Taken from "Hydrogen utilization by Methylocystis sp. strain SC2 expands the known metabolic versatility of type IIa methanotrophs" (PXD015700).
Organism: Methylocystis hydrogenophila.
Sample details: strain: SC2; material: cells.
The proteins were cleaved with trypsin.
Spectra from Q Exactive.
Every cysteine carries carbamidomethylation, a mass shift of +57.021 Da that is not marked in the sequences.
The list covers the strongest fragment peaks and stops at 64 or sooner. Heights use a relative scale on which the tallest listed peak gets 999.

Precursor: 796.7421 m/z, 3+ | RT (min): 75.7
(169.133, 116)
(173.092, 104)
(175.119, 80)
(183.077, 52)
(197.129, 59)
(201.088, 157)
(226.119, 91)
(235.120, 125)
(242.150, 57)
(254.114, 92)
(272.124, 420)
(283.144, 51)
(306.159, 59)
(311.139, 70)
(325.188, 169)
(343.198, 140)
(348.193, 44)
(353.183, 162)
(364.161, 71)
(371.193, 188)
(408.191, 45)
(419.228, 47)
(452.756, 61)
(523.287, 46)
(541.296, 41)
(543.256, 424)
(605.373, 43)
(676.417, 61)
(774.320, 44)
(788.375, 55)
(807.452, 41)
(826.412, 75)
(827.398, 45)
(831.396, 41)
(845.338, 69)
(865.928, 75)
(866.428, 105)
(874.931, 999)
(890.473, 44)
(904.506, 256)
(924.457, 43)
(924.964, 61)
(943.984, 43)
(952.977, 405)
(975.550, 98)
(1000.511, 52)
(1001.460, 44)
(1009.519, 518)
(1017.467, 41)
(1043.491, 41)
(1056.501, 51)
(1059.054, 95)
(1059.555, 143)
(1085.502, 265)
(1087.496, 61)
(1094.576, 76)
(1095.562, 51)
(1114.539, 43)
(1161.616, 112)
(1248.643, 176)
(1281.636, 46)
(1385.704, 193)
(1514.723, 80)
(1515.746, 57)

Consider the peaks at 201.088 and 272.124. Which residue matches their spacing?
The gap amounts to 71.036; the matching residue is alanine (A) at residue mass 71.037.

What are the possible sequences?
EAAVIGVPHEHSGEAPMAFIVAR
Chance of being right: 99%

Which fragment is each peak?
y1 +R 175.119 | y5 605.373 | y6 +A 676.417 | y7 +M 807.452 | y8 +P 904.506 | y8++ 452.756 | y9 +A 975.550 | y11 +GE 1161.616 | y12 +S 1248.643 | y13 +H 1385.704 | y14 +E 1514.723 | y15++ +H 826.412 | y16++ +P 874.931 | y17++ +V 924.457 | y18++ +G 952.977 | y19++ +I 1009.519 | y20++ +V 1059.054 | y21++ +A 1094.576 | b2 +EA 201.088 | b3 +A 272.124 | b4 +V 371.193 | b6 +IG 541.296 | y16-H2O++ 865.928 | y16-NH3++ 866.428 | y18-H2O++ 943.984 | y19-H2O++ 1000.511 | b2-H2O 183.077 | b3-H2O 254.114 | b4-H2O 353.183 | b6-H2O 523.287 | a2 173.092 | a4 343.198 | int(VP-CO) 169.133 | int(VP) 197.129 | int(PH) 235.120 | int(AAV) 242.150 | int(PHE) 364.161 | y17++ 13C 924.964 | y20++ 13C 1059.555

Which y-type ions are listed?
y1, y5, y6, y7, y8, y9, y11, y12, y13, y14, y15, y16, y17, y18, y19, y20 and y21.

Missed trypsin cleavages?
The peptide contains none.